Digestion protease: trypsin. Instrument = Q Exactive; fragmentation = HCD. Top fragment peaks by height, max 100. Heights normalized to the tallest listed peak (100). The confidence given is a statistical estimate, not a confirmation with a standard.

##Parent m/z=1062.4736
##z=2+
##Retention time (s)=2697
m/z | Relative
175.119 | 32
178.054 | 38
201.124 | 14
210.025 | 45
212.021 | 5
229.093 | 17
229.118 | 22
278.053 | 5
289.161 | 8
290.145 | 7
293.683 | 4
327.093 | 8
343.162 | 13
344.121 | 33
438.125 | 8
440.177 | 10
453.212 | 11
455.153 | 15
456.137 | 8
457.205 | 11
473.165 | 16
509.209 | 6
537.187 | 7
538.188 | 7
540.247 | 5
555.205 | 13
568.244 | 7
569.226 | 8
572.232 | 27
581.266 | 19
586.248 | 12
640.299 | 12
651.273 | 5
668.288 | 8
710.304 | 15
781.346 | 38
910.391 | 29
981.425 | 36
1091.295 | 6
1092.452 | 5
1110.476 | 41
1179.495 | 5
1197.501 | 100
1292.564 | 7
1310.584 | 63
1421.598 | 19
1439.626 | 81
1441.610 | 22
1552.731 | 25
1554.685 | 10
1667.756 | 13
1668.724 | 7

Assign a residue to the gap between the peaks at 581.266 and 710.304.
The observed gap, 129.038, agrees with the residue mass of glutamate (E), 129.043.

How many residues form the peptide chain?
18 amino acid residues.

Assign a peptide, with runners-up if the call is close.
VENNDIELSEAEAEQYDR (confident)

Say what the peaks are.
1197.50 -> y10 | 1439.63 -> y12 | 1310.58 -> y11 | 1110.48 -> y9 | 781.35 -> y6 | 981.43 -> y8 | 344.12 -> internal-NND | 175.12 -> y1 | 910.39 -> y7 | 572.23 -> b5 | 1552.73 -> y13 | 229.12 -> b2 | 581.27 -> y4 | 229.09 -> internal-NN | 473.17 -> internal-ENND | 710.30 -> y5 | 201.12 -> a2 | 555.21 -> b5-NH3 | 1667.76 -> y14 | 343.16 -> b3 | 457.21 -> b4 | 453.21 -> y3 | 440.18 -> b4-NH3 | 668.29 -> b6-NH3 | 1292.56 -> y11-H2O | 290.15 -> y2 | 1179.50 -> y10-H2O | 1092.45 -> y9-H2O